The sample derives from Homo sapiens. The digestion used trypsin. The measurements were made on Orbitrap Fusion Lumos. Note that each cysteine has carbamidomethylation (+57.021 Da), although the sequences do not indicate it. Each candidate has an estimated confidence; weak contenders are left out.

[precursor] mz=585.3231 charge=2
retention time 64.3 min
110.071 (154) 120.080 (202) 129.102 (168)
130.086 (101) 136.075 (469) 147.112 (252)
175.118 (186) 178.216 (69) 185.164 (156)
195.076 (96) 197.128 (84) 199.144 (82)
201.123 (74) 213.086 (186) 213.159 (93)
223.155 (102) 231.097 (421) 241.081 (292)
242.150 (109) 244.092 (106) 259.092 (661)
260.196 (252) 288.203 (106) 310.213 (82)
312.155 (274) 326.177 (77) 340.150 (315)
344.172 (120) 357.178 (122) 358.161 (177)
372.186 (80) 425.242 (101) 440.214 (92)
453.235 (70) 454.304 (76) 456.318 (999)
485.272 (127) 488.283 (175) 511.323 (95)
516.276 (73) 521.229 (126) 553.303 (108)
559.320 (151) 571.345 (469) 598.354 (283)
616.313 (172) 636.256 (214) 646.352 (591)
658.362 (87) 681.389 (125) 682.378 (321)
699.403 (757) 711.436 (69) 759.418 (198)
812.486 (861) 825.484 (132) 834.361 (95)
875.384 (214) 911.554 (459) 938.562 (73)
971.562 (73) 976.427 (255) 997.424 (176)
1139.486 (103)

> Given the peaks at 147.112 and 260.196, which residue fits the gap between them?
Observed difference: 113.084. Matching residue: leucine or isoleucine (L/I). Residue mass: 113.084.

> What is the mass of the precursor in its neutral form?
1168.632 Da, the result of (m/z minus 1.00728) times 2.

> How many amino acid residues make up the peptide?
10 amino acid residues.

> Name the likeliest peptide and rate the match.
* EEVLQDPVLK	99%

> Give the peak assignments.
147.112 [y1+], 260.196 [y2+], 456.318 [y4+], 571.345 [y5+], 699.403 [y6+], 812.486 [y7+], 911.554 [y8+], 259.092 [b2+], 358.161 [b3+], 129.102 [y1-H2O+], 130.086 [y1-NH3+], 681.389 [y6-H2O+], 682.378 [y6-NH3+], 241.081 [b2-H2O+], 340.150 [b3-H2O+], 453.235 [b4-H2O+], 231.097 [a2+], 185.164 [VL-CO internal], 197.128 [PV internal], 213.086 [DP internal], 213.159 [VL internal], 242.150 [LQ internal], 244.092 [QD internal], 310.213 [PVL internal], 312.155 [DPV internal], 357.178 [LQD internal], 425.242 [DPVL internal], 440.214 [QDPV internal]

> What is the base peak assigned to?
That's y4+ at m/z 456.318, in other words the last 4 residues (PVLK), charge 1+.

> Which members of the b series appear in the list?
b2 and b3.

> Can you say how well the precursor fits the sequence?
The calculated m/z comes out at 585.3243, for an error of -2.0 ppm.